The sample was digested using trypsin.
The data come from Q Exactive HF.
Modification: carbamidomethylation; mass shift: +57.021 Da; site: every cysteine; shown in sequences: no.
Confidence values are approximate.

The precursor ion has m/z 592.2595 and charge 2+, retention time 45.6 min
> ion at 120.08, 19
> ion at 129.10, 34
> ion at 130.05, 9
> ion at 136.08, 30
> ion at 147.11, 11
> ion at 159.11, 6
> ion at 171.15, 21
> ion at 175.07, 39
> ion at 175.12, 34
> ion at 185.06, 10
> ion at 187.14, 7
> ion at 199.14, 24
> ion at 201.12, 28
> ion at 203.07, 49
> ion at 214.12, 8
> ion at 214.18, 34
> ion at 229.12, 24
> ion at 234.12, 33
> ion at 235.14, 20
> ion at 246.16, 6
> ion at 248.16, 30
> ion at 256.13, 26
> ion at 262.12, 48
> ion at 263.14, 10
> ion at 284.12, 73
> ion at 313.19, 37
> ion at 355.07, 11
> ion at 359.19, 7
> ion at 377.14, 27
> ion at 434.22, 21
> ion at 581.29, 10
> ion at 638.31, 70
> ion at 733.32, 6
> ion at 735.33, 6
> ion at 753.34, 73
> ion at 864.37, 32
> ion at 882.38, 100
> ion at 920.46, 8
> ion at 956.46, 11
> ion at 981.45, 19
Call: DSVEDGFGETK
Posterior probability: 0.99
Next best: none
Modified residues: none
Formula: C49H74N12O22
Share of listed intensity explained: 68%
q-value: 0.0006
Peptide ends: one end was not made by the enzyme
Annotated peaks:
* 120.08 = imm F
* 129.10 = y1-H2O+
* 147.11 = y1+
* 175.07 = a2+
* 185.06 = b2-H2O+
* 201.12 = int. VE-CO
* 203.07 = b2+
* 229.12 = int. VE
* 248.16 = y2+
* 262.12 = int. GFG
* 284.12 = b3-H2O+
* 359.19 = y3-H2O+
* 377.14 = int. DGFG
* 434.22 = y4+
* 581.29 = y5+
* 638.31 = y6+
* 735.33 = y7-H2O+
* 753.34 = y7+
* 864.37 = y8-H2O+
* 882.38 = y8+
* 981.45 = y9+